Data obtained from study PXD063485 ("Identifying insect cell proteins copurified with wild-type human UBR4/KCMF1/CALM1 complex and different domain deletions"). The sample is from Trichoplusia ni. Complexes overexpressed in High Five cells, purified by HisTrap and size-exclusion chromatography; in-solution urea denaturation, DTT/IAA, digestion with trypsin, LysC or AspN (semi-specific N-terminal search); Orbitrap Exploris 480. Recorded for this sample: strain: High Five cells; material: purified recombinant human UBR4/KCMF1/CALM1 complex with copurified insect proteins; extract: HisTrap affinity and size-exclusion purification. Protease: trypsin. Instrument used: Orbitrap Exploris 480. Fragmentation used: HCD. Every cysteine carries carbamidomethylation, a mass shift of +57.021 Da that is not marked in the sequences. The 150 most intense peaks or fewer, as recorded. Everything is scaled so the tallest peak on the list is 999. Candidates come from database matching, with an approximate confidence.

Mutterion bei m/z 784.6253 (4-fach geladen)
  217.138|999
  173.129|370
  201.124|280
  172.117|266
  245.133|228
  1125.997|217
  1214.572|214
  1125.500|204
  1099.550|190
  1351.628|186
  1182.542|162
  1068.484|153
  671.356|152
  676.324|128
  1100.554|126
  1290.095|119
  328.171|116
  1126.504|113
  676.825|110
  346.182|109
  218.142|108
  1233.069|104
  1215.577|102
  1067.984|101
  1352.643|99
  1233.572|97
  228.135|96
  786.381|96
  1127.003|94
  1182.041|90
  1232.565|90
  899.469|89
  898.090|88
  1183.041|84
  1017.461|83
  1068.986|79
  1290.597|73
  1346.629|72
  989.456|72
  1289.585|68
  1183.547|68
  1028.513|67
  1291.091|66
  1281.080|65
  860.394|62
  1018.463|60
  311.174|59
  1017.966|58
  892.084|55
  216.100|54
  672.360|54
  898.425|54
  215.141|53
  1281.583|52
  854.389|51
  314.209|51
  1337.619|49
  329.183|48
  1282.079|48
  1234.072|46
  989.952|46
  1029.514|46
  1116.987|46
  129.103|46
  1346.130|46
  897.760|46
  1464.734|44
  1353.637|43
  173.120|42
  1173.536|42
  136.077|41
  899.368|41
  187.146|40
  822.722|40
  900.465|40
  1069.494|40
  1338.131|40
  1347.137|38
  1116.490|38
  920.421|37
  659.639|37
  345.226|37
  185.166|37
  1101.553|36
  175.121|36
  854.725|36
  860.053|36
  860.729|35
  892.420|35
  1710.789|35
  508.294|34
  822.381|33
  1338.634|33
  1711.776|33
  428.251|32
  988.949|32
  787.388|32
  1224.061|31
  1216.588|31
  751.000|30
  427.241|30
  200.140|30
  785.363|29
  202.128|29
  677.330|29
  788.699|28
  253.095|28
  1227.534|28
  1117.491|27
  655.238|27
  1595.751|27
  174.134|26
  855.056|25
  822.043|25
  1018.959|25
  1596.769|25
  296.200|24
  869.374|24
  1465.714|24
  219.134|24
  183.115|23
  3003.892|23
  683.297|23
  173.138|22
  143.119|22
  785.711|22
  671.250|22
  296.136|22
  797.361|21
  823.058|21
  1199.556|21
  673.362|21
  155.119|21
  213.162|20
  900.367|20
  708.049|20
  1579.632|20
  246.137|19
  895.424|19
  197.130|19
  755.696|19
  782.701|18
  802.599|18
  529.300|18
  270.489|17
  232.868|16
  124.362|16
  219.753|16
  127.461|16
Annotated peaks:
* 175.121 = y(1)+
* 345.226 = y(3)+
* 508.294 = y(4)+
* 671.356 = y(5)+
* 786.381 = y(6)+
* 899.469 = y(7)+
* 1028.513 = y(8)+
* 1099.550 = y(9)+
* 1214.572 = y(10)+
* 1351.628 = y(11)+
* 676.324 = y(11)++
* 1464.734 = y(12)+
* 1595.751 = y(13)+
* 1710.789 = y(14)+
* 920.421 = y(15)++
* 988.949 = y(16)++
* 659.639 = y(16)+++
* 1017.461 = y(17)++
* 1067.984 = y(18)++
* 1125.500 = y(19)++
* 1182.041 = y(20)++
* 1232.565 = y(21)++
* 822.043 = y(21)+++
* 1289.585 = y(22)++
* 860.053 = y(22)+++
* 1346.130 = y(23)++
* 897.760 = y(23)+++
* 245.133 = b(2)+
* 346.182 = b(3)+
* 1116.490 = y(19)-H2O++
* 1173.536 = y(20)-NH3++
* 1281.080 = y(22)-NH3++
* 1337.619 = y(23)-NH3++
* 328.171 = b(3)-H2O+
* 427.241 = b(4)-H2O+
* 1224.061 = b(22)-H2O++
* 217.138 = a(2)+
* 173.129 = int. TV-CO
* 183.115 = int. TV-H2O
* 185.166 = int. VL-CO
* 187.146 = int. IT-CO
* 197.130 = int. IT-H2O
* 200.140 = int. LN-CO
* 201.124 = int. TV
* 213.162 = int. VL
* 215.141 = int. IT
* 216.100 = int. NT
* 228.135 = int. LN
* 253.095 = int. HD
* 296.136 = int. TGH
* 296.200 = int. ITV-H2O
* 311.174 = int. LNT-H2O
* 314.209 = int. ITV
* 329.183 = int. LNT
* 428.251 = int. TVLN
* 136.077 = Imm-Y
* 174.134 = int. TV-CO iso1
* 202.128 = int. TV iso1
* 218.142 = a(2)+ iso1
* 246.137 = b(2)+ iso1
* 672.360 = y(5)+ iso1
* 673.362 = y(5)+ iso2
* 676.825 = y(11)++ iso1
* 677.330 = y(11)++ iso2
* 787.388 = y(6)+ iso1
* 822.381 = y(21)+++ iso1
* 822.722 = y(21)+++ iso2
* 823.058 = y(21)+++ iso3
* 860.394 = y(22)+++ iso1
* 860.729 = y(22)+++ iso2
* 898.090 = y(23)+++ iso1
* 898.425 = y(23)+++ iso2
* 900.465 = y(7)+ iso1
* 989.456 = y(16)++ iso1
* 989.952 = y(16)++ iso2
* 1017.966 = y(17)++ iso1
* 1018.463 = y(17)++ iso2
* 1018.959 = y(17)++ iso3
* 1029.514 = y(8)+ iso1
* 1068.484 = y(18)++ iso1
* 1068.986 = y(18)++ iso2
* 1069.494 = y(18)++ iso3
* 1100.554 = y(9)+ iso1
* 1101.553 = y(9)+ iso2
* 1116.987 = y(19)-H2O++ iso1
* 1117.491 = y(19)-H2O++ iso2
* 1125.997 = y(19)++ iso1
* 1126.504 = y(19)++ iso2
* 1127.003 = y(19)++ iso3
* 1182.542 = y(20)++ iso1
* 1183.041 = y(20)++ iso2
* 1183.547 = y(20)++ iso3
* 1215.577 = y(10)+ iso1
* 1216.588 = y(10)+ iso2
* 1233.069 = y(21)++ iso1
* 1233.572 = y(21)++ iso2
* 1234.072 = y(21)++ iso3
* 1281.583 = y(22)-NH3++ iso1
* 1282.079 = y(22)-NH3++ iso2
* 1290.095 = y(22)++ iso1
* 1290.597 = y(22)++ iso2
* 1291.091 = y(22)++ iso3
* 1338.131 = y(23)-NH3++ iso1
* 1338.634 = y(23)-NH3++ iso2
* 1346.629 = y(23)++ iso1
* 1347.137 = y(23)++ iso2
* 1352.643 = y(11)+ iso1
* 1353.637 = y(11)+ iso2
Top hit: MITVLNTIDTGHEDMIHDAELDYYGLR, probability 0.99
PTMs: none
Molecular formula: C136H211N35O46S2
Monoisotopic mass: 3134.4689 Da
Precursor mass error: +1.0 ppm
Matched intensity: 87%
Cleavages seen: 24 of 26
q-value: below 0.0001
Source protein: Protein SEC13 homolog (LOC113505023, A0A7E5WRE9)
Location: 1-27
Protein's organism: Trichoplusia ni
Residues whose order the peaks leave open: M1-I2, G25-L26